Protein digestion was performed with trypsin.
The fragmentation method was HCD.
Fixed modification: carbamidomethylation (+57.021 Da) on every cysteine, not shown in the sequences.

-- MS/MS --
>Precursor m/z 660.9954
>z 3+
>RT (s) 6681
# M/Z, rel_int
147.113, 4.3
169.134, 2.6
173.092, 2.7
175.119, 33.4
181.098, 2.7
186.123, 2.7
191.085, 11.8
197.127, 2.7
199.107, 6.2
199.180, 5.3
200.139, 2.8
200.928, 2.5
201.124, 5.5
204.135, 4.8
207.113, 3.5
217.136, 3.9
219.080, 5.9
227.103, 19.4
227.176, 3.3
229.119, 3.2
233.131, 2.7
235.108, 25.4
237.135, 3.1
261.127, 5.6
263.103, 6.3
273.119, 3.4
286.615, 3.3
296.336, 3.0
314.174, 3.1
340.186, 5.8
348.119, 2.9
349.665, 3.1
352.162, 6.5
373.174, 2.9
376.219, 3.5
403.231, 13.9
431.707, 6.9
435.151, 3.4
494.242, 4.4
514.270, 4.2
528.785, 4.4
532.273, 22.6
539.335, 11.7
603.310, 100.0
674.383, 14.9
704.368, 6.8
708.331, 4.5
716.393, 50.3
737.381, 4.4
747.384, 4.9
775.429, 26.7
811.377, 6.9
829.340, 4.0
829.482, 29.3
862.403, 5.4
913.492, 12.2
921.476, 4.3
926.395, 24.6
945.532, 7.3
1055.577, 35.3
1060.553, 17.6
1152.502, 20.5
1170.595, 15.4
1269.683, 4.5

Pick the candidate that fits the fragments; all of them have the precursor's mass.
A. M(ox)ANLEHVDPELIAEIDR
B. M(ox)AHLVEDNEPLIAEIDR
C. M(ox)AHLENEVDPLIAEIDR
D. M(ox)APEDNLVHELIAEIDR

A, peptide M(ox)ANLEHVDPELIAEIDR. b and y ion matches: 13 for A, 10 for B, 9 for C and 8 for D.

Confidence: high, 99%
Peaks accounted for:
mz,ion
603.310,y(5)
716.393,y(6)
1055.577,y(9)
175.119,y(1)
829.482,y(7)
926.395,b(8)
532.273,y(4)
1152.502,b(10)
227.103,int(PE)
1170.595,y(10)
403.231,y(3)
191.085,a(2)
811.377,b(7)
352.162,int(HVD)
199.107,int(PE-CO)
219.080,b(2)
340.186,int(PEL)
201.124,int(ID-CO)
862.403,b(8)-CH4SO
199.180,int(LI-CO)
747.384,b(7)-CH4SO
1269.683,y(11)
273.119,y(2)-NH3
227.176,int(LI)
229.119,int(ID)
237.135,int(HV)
Likely interfering peptide: DFDGLTGQLTAGK [z=2] - y(1) 147.113, y(2) 204.135, b(2) 263.103, y(4) 376.219, b(4) 435.151, y(7) 674.383, y(8) 775.429, y(10) 945.532